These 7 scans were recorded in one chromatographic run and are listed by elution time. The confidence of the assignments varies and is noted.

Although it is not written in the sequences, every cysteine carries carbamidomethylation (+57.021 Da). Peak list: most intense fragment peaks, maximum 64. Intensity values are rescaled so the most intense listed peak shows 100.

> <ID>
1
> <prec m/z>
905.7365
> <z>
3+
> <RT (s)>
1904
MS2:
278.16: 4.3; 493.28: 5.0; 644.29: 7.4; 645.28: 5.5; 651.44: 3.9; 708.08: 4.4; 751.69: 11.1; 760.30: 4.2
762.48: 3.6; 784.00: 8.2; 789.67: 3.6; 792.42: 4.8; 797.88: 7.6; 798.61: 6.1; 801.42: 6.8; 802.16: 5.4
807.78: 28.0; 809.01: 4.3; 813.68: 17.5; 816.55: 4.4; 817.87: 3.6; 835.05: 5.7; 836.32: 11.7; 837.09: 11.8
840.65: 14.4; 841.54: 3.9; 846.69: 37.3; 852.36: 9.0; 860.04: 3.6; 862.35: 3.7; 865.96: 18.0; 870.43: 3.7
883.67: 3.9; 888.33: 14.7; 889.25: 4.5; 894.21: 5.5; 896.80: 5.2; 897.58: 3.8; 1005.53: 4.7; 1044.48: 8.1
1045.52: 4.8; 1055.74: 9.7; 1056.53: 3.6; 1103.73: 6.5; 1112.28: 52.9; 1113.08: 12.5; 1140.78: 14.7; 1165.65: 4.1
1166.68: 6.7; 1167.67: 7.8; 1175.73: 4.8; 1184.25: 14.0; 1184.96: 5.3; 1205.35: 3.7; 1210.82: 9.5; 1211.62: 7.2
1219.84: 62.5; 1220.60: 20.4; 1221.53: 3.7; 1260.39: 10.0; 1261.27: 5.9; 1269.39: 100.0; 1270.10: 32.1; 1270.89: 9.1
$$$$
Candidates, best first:
  KPLSGEGSCQPCPANSHSNTIGSAVC | probable, 90%
Elemental formula: C108H175N35O41S3 | Species: Homo sapiens
Fragment ions: y2 at 278.16 | y5 at 493.28 | y14 2+ at 708.08 | b15 2+ at 792.42 | b24 3+ at 813.68 | y16 2+ or b16 2+ at 836.32 | b25 3+ at 846.69 | a9 at 888.33 | b10 at 1044.48 | b20 2+ at 1055.74 | b21 2+ at 1112.28 | b22 2+ at 1140.78 | b23 2+ at 1184.25 | b24-H2O 2+ at 1210.82 | b24 2+ at 1219.84 | b25 2+ at 1269.39

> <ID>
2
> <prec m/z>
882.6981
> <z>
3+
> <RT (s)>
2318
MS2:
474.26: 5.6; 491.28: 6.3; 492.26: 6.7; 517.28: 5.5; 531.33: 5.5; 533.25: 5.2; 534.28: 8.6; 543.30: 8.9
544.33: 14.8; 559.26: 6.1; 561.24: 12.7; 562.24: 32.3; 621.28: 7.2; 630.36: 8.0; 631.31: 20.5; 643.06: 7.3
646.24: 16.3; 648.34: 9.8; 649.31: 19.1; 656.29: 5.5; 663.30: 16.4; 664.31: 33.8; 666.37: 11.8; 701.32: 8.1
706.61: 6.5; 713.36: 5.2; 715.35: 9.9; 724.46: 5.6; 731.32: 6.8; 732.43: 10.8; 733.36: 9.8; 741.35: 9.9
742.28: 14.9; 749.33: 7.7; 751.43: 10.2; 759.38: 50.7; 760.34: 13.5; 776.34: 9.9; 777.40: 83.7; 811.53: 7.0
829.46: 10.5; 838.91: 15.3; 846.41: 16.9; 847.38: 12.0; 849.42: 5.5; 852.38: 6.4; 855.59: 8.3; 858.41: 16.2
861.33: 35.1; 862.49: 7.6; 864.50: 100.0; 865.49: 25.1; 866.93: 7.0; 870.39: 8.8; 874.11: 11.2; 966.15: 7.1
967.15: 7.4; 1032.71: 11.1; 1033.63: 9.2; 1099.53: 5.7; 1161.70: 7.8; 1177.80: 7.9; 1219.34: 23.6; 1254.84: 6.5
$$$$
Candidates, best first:
  HADIYDKVSGDM[+15.9949]QKQGCDCECL as its M+1 isotope | probable, 90%
Elemental formula: C105H165N31O41S4 | Species: Homo sapiens
Fragment ions: y10 2+ at 649.31 | b6 at 715.35 | b21 3+ at 838.91 | y14 2+ at 852.38 | b15 2+ at 866.93 | y16 2+ at 966.15 | y19 2+ at 1161.70 | y20 2+ at 1219.34 | y21 2+ at 1254.84

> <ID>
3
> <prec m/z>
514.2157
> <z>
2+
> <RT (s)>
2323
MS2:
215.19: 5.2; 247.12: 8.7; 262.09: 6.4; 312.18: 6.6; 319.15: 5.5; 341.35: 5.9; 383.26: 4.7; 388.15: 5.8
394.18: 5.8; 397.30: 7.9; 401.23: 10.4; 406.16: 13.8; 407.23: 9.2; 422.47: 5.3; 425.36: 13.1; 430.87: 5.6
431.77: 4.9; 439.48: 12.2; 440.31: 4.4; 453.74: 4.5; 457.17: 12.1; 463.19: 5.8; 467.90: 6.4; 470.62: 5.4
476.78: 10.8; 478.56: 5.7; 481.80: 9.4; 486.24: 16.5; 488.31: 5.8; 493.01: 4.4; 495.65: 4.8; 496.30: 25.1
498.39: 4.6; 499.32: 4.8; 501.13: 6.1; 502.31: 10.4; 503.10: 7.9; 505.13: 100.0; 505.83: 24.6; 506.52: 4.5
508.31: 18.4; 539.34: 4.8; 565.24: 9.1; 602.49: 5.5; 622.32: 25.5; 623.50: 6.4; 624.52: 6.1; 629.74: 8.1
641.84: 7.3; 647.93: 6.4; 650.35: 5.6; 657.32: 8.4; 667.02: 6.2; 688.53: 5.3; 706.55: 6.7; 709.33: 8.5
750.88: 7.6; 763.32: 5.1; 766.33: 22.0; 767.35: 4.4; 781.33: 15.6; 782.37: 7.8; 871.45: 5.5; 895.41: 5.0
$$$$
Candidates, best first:
  GGGSFGGGGFGGGG | likely, 65%
  GGFGSGGGGFGGGG | unlikely, 25%
More than one sequence is compatible with the scan.
Fragment ions (best match): y4 at 247.12 | b5-H2O at 388.15 | y5 at 394.18 | b5 at 406.16 | b6 at 463.19 | b7-H2O at 502.31 | prec-H2O 2+ at 505.13 | y7 at 508.31 | y8 at 565.24 | y9 at 622.32 | y9 iso1 at 623.50 | b10-H2O at 763.32 | b10 at 781.33 | b10 iso1 at 782.37

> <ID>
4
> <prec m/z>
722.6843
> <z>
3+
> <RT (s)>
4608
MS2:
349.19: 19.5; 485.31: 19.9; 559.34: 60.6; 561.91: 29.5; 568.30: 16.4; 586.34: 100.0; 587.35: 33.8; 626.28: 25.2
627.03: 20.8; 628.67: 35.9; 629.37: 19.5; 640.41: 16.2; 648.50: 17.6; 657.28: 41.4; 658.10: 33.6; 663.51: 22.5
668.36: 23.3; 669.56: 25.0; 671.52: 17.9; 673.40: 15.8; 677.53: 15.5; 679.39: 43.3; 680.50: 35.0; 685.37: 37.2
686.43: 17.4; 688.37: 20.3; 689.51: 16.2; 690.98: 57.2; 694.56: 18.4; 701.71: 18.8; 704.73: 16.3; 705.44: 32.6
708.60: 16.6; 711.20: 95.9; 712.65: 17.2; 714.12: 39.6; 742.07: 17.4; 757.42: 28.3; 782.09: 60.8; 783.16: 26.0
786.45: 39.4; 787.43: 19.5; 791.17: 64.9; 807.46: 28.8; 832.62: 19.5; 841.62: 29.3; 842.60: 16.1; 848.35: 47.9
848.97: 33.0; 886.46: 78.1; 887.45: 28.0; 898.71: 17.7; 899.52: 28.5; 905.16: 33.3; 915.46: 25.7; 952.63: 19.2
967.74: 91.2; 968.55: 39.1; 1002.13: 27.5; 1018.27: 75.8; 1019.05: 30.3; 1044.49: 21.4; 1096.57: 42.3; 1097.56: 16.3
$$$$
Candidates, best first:
  KPQGAPVEWEEETVTN[+0.9840]HTL | probable, 95%
Elemental formula: C95H144N24O34 | Species: Homo sapiens
Fragment ions: y4 at 485.31 | b10 2+ at 561.91 | y5-H2O at 568.30 | y5 at 586.34 | b11 2+ at 626.28 | y6-NH3 at 668.36 | b18 3+ at 679.39 | y6 at 685.37 | y6 iso1 at 686.43 | b12 2+ at 690.98 | y7 at 786.45 | y7 iso1 at 787.43 | b14 2+ at 791.17 | b8 at 807.46 | b15-H2O 2+ at 832.62 | b15 2+ at 841.62 | y8 at 915.46 | b17 2+ at 967.74 | b18 2+ at 1018.27 | y9 at 1044.49

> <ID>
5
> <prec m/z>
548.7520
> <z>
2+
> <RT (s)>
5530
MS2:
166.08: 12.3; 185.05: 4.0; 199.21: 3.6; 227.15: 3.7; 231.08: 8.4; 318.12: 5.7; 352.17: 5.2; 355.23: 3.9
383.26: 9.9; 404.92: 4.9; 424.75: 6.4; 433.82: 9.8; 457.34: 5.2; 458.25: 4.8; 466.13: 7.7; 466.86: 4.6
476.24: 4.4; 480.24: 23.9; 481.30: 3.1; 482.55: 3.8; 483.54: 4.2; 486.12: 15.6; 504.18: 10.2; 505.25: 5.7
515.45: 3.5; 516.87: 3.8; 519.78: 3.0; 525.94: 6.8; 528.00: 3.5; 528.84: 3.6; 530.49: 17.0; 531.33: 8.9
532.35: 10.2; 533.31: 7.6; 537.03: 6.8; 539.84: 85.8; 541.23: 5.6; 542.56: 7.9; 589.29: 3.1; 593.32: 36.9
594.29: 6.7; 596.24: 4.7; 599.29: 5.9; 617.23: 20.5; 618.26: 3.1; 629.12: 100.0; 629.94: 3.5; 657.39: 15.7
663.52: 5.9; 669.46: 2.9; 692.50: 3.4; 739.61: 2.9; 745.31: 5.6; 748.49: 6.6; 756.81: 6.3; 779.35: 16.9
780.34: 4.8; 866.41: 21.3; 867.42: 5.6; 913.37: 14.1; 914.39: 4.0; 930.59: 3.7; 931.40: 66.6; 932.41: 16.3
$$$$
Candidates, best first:
  DDSWLKGEF | confident, 99%
Elemental formula: C50H69N11O17 | Species: Homo sapiens
Fragment ions: y1 at 166.08 | b2 at 231.08 | b3 at 318.12 | y3 at 352.17 | y7 2+ at 433.82 | y4 at 480.24 | y4 iso1 at 481.30 | b4-H2O at 486.12 | b4 at 504.18 | prec-H2O 2+ at 539.84 | a5 at 589.29 | y5 at 593.32 | y5 iso1 at 594.29 | b5-H2O at 599.29 | b5 at 617.23 | b5 iso1 at 618.26 | b6 at 745.31 | y6 at 779.35 | y6 iso1 at 780.34 | y7 at 866.41 | y7 iso1 at 867.42 | b8-H2O at 913.37 | b8 at 931.40 | b8 iso1 at 932.41

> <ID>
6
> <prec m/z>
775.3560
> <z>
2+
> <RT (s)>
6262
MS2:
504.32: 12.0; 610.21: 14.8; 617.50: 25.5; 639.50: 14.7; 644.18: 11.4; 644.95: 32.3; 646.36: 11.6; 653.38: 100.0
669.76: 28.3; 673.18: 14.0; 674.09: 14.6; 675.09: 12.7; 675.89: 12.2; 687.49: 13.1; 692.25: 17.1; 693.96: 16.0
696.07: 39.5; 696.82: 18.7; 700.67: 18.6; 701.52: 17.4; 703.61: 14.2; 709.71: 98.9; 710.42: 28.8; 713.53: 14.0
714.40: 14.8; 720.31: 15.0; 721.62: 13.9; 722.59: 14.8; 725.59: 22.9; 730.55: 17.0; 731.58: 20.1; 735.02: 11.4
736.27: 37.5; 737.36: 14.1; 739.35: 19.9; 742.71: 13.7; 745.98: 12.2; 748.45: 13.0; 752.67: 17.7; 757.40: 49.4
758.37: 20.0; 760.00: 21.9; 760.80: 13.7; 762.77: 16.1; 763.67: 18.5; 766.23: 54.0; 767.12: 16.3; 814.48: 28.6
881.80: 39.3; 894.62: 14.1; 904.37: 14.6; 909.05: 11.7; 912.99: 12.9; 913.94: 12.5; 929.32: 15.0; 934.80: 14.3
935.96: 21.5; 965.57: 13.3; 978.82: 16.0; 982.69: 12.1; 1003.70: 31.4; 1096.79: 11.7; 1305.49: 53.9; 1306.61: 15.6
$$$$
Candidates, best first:
  TAFDADDPATDNALL | probable, 85%
  something unlisted | unlikely, 15%
Elemental formula: C66H100N16O27 | Species: Homo sapiens
Fragment ions: y6 at 646.36 | b7 at 736.27 | b7 iso1 at 737.36 | prec-H2O 2+ at 766.23 | y8 at 814.48 | b9 at 904.37 | y9 at 929.32 | b13 at 1305.49 | b13 iso1 at 1306.61

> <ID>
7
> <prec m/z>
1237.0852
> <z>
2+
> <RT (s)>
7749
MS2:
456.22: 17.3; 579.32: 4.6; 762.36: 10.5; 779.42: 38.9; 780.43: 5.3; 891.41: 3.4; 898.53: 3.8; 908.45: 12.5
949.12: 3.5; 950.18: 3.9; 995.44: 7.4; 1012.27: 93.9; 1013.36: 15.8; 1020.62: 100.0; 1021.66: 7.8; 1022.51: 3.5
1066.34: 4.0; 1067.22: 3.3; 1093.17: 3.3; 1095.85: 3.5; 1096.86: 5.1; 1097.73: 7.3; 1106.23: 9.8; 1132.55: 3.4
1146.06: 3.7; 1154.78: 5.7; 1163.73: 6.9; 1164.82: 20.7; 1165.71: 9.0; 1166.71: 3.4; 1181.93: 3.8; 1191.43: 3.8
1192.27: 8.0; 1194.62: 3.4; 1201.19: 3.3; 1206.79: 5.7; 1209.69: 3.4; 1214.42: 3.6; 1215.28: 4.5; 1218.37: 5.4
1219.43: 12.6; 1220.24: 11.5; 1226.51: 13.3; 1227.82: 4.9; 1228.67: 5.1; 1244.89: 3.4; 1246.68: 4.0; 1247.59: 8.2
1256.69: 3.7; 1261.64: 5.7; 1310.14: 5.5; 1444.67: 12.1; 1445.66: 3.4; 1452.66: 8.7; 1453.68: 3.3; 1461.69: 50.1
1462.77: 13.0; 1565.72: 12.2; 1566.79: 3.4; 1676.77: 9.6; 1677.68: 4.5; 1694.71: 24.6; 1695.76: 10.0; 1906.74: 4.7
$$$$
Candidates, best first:
  NRAPQPDELPEVDNLTLDGNPF with a sodium ion in place of a proton (+21.982 Da); the site is not settled | possible, 40%
  something unlisted | possible, 60%
Fragment ions: b7-NH3 at 762.36 | b7 at 779.42 | b7 iso1 at 780.43 | b8-NH3 at 891.41 | y8 at 898.53 | b8 at 908.45 | y9-NH3 at 995.44 | y9 at 1012.27 | y9 iso1 at 1013.36 | b18 2+ at 1020.62 | b20 2+ at 1106.23 | y11 at 1226.51 | b11 at 1247.59 | b13-NH3 at 1444.67 | b13-NH3 iso1 at 1445.66 | y13 at 1452.66 | y13 iso1 at 1453.68 | b13 at 1461.69 | b13 iso1 at 1462.77 | y14 at 1565.72 | y14 iso1 at 1566.79 | y15-H2O at 1676.77 | y15 at 1694.71 | y15 iso1 at 1695.76 | y17 at 1906.74

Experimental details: The sample was taken from Homo sapiens. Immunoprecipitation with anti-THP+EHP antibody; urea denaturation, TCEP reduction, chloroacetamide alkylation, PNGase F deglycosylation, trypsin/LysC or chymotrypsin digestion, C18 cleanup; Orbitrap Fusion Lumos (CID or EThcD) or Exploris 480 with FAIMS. The sample: method: Orbitrap Fusion Lumos, chymotrypsin digest, CID. Proteolysis: chymotrypsin. The spectra were recorded with CID fragmentation. Fragment masses are of low resolution, good to about 0.5 m/z.